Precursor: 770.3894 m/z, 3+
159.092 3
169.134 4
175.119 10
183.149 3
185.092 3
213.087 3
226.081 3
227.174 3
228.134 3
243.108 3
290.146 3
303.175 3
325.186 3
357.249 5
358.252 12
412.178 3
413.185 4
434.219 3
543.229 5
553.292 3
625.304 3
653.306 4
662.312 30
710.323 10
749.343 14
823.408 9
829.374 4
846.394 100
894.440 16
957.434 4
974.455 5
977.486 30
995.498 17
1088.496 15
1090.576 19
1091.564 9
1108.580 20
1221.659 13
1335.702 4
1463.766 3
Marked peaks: 175.12 is y1 +R; 303.18 is y2 +Q; 434.22 is y3 +M; 662.31 is y5 +PM; 749.34 is y6 +S; 846.39 is y7 +P; 974.46 is y8 +Q; 1088.50 is y9 +N; 653.31 is b6; 710.32 is b7 +G; 823.41 is b8 +L; 894.44 is b9 +A; 995.50 is b10 +T; 1108.58 is b11 +L; 1221.66 is b12 +L; 1335.70 is b13 +N; 1463.77 is b14 +Q; 829.37 is y7-NH3; 957.43 is y8-NH3; 977.49 is b10-H2O; 1090.58 is b11-H2O; 1091.56 is b11-NH3; 625.30 is a6; 185.09 is int(PS); 227.17 is int(LL); 228.13 is int(LN); 243.11 is int(NQ); 413.19 is int(PSPM)
Ranked matches:
  (pyro)-QGAIYHGLATLLNQPSPMMQR (99%)
Mods: cyclisation to pyroglutamate on the N-terminus
Calculated monoisotopic mass: 2308.1456 Da
Cleavages seen: 14 of 20
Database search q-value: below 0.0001
Protein: Afadin (Afdn, Q9QZQ1)
Order taken from the database: Q1-H6, P17-M18

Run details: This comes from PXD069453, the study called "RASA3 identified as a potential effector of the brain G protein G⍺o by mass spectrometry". Origin (species): Mus musculus. Digest: trypsin. Mass spectrometer: Q Exactive Plus.